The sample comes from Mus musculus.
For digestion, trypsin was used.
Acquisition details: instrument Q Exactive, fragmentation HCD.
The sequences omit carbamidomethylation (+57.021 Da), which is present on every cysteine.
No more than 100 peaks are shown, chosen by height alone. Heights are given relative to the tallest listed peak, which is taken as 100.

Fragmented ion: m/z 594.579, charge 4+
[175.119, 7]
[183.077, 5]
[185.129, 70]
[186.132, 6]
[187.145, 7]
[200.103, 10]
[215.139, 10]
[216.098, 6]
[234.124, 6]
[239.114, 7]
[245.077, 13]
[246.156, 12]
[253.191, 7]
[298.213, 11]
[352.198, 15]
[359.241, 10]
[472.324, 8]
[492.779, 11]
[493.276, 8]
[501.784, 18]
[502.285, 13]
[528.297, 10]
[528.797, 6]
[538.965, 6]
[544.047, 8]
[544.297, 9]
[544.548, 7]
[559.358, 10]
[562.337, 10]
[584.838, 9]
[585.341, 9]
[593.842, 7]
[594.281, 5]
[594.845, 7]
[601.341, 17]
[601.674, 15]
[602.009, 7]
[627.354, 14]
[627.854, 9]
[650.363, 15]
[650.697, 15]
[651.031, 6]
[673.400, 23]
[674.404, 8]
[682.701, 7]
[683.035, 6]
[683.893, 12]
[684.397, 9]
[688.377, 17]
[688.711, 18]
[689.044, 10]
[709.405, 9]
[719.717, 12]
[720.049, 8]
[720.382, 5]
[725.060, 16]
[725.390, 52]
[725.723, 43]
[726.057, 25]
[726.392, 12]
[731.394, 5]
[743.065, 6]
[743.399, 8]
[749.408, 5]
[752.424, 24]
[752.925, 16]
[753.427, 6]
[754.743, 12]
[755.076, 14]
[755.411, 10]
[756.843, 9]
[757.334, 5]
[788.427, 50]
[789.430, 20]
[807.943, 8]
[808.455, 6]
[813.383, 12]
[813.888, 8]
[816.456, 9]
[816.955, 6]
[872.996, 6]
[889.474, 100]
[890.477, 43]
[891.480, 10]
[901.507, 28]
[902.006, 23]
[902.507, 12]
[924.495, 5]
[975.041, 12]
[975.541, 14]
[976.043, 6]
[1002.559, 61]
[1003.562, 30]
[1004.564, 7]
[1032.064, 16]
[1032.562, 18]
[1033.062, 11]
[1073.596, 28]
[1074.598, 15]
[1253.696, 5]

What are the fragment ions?
b2 185.129 | b2+i 186.132 | y16(3+) 601.341 | y16(3+)+i 601.674 | y16(3+)+2i 602.009 | y11(2+) 627.354 | y11(2+)+i 627.854 | y17(3+) 650.363 | y17(3+)+i 650.697 | y17(3+)+2i 651.031 | y12(2+) 683.893 | y12(2+)+i 684.397 | y18(3+) 688.377 | y18(3+)+i 688.711 | y18(3+)+2i 689.044 | y13(2+) 752.424 | y13(2+)+i 752.925 | y13(2+)+2i 753.427 | y20(3+) 754.743 | y20(3+)+i 755.076 | y20(3+)+2i 755.411 | y14-NH3(2+) 807.943 | y14(2+) 816.456 | y14(2+)+i 816.955 | y15(2+) 872.996 | y16(2+) 901.507 | y16(2+)+i 902.006 | y16(2+)+2i 902.507 | y17(2+) 975.041 | y17(2+)+i 975.541 | y17(2+)+2i 976.043 | y18(2+) 1032.064 | y18(2+)+i 1032.562 | y18(2+)+2i 1033.062 | y11 1253.696

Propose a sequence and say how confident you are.
IAQNFGLQHLSSGHLLRENLK 99%
Probably co-isolated: IALTDNSLIAR, 2+, precursor 593.84. Ions: y1 175.119 | y2 246.156 | b3 298.213 | y3 359.241 | y4 472.324 | y5 559.358 | y6 673.400 | y7 788.427 | y8 889.474 | y9 1002.559 | y10 1073.596